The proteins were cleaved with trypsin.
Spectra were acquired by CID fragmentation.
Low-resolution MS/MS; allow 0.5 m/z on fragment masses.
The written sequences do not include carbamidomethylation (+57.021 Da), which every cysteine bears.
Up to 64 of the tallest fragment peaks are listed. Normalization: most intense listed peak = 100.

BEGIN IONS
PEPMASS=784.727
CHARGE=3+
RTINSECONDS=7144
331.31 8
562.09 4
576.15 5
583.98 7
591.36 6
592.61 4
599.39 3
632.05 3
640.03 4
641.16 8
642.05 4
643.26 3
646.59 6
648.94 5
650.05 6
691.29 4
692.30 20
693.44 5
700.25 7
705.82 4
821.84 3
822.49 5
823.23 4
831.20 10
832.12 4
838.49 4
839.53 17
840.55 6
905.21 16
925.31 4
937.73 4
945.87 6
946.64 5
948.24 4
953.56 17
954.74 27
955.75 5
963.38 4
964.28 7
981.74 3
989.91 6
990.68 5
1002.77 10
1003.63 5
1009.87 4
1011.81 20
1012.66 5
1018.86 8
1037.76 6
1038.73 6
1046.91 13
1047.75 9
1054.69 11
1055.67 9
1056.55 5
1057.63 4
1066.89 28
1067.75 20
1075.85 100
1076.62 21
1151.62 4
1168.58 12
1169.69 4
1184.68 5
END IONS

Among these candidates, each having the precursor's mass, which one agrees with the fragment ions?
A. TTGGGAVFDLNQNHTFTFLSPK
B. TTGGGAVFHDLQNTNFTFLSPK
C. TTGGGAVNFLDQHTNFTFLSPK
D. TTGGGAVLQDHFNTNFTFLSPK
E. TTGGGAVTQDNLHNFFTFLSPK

Answer: B
How many b and y ions does each candidate match? 14 for A, 23 for B, 16 for C, 20 for D and 14 for E.

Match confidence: confident, 99%
Ions assigned: y3 331.31, y5 591.36, y11^2 648.94, b13^2 650.05, y6 692.30, y6 isotope 693.44, b16^2 831.20, y7 839.53, y7 isotope 840.55, y15^2 905.21, y8 953.56, y16^2 954.74, b19-H2O^2 1002.77, b19^2 1011.81, y18^2 1018.86, y19^2 or b20-NH3^2 1046.91, y9 1054.69, y9 isotope 1055.67, y20^2 1075.85, y10-NH3 1151.62, y10 1168.58, y10 isotope 1169.69, b12 1184.68